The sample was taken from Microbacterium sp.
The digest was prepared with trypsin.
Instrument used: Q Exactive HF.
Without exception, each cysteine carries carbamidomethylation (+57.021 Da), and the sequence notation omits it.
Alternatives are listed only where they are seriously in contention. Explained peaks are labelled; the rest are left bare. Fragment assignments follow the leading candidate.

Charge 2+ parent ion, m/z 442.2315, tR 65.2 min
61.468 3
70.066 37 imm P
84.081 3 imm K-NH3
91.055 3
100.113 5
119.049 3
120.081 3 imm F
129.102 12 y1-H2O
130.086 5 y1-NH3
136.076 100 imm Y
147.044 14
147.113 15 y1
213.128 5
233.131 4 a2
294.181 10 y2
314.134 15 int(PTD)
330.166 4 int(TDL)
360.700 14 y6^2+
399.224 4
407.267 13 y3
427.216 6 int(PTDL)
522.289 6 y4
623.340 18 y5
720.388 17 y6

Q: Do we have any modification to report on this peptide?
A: No, there is none to report.

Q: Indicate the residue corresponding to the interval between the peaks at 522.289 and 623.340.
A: The spacing comes out at 101.051. That corresponds to threonine (T), residue mass 101.048.

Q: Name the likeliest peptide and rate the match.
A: YPTDLFK (confidence 99%)

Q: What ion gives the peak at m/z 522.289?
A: The ion y4 accounts for m/z 522.289: the last 4 residues (DLFK), charge 1+.

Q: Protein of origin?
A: UPF0182 protein F6W70_05645 (F6W70_05645, A0AAD3ZZE3, Microbacterium maritypicum), residues 679 to 685; it is shared, with other genes numbering 2.